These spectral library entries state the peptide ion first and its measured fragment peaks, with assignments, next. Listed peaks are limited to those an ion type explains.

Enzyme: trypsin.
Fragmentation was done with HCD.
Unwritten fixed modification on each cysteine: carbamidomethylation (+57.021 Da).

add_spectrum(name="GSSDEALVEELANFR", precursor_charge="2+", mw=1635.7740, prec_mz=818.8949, peak_list=[(120.081,18,"imm F"),(145.061,8,"b2"),(175.119,9,"y1"),(245.076,8,"int DE"),(316.113,10,"int DEA"),(347.120,7,"b4"),(403.147,8,"int SDEA"),(436.230,15,"y3"),(507.267,18,"y4"),(529.186,10,"b6-H2O"),(547.200,8,"b6"),(620.348,21,"y5"),(642.274,7,"b7-H2O"),(660.282,9,"b7"),(749.395,28,"y6"),(878.437,96,"y7"),(977.503,100,"y8"),(1090.588,67,"y9"),(1161.625,37,"y10"),(1290.670,9,"y11")])
Reliability: high, 99%

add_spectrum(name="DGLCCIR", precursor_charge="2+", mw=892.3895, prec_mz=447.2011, peak_list=[(133.043,11,"imm C(cam)"),(145.061,6,"a2"),(173.056,8,"b2"),(175.120,24,"y1"),(288.203,8,"y2"),(304.636,9,"y4^2+"),(591.237,5,"y4-NH3"),(608.265,100,"y4"),(721.349,11,"y5")])
Reliability: fairly high, 95%